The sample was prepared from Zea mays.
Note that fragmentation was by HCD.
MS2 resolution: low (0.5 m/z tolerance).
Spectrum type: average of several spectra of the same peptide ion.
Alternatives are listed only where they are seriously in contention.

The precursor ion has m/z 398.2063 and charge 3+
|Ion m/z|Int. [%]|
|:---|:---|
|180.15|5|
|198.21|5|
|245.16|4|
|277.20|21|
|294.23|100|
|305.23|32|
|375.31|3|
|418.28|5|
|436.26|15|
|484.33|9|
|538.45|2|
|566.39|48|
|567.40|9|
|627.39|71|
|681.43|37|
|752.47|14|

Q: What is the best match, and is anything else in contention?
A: RHFADIMFR
Reliability: 99%
Competing matches: none

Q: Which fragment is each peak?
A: 277.20 = b2-NH3 | 294.23 = b2 | 305.23 = b5-H2O²⁺ or y2-NH3 | 436.26 = b7²⁺ or y3-NH3 | 484.33 = a4 | 566.39 = y4 | 567.40 = y4 isotope | 627.39 = b5 | 681.43 = y5 | 752.47 = y6